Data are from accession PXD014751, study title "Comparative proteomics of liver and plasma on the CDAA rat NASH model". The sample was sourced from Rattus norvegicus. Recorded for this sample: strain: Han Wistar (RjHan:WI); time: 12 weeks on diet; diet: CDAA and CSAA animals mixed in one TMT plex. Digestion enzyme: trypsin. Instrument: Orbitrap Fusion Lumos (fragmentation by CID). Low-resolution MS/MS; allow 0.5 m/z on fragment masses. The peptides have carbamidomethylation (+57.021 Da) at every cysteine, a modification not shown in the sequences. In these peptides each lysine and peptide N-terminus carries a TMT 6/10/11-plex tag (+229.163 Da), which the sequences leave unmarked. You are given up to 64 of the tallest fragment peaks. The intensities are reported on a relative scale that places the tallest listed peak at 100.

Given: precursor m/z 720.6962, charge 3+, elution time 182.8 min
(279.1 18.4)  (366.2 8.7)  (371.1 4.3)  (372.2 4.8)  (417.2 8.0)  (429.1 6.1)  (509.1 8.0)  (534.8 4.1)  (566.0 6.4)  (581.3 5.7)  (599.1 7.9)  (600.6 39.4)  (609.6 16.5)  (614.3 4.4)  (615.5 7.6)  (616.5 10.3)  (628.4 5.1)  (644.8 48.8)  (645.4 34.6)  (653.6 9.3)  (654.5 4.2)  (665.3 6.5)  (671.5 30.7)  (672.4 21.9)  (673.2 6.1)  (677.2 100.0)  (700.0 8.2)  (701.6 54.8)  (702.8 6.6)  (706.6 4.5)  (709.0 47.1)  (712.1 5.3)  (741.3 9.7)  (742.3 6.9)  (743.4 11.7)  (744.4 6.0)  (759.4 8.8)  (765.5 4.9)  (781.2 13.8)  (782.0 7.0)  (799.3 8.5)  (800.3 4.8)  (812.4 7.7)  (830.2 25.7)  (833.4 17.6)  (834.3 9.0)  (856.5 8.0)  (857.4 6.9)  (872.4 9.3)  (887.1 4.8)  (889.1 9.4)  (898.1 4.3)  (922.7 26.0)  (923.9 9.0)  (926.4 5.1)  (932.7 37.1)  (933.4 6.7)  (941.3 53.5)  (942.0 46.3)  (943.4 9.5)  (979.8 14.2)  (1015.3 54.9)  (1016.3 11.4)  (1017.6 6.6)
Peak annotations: 759.4 [y7] | 872.4 [y8 +I] | 943.4 [y9 +A] | 833.4 [b5] | 1017.6 [b7 +PS] | 609.6 [b9²⁺ +SL] | 644.8 [b10²⁺ +A] | 701.6 [b11²⁺ +I] | 765.5 [b12²⁺ +Q] | 830.2 [b13²⁺ +E] | 887.1 [b14²⁺ +N] | 922.7 [b15²⁺ +A] | 979.8 [b16²⁺ +N] | 1015.3 [b17²⁺ +A] | 614.3 [y6-NH3] | 741.3 [y7-H2O] | 600.6 [b9-H2O²⁺] | 834.3 [b5 iso1]
Peptide call: ISDQCPSSLAIQENANAL
Probability: 90%
Chemical formula: C87[13C]4H151N24[15N]O33S
Precursor error: -2.9 ppm
Bond coverage: 11 of 17
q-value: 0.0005
Protein match: Fructose-bisphosphate aldolase B (Aldob, P00884)
Protein's organism: Rattus norvegicus
Measured neutral mass: 2159.067 Da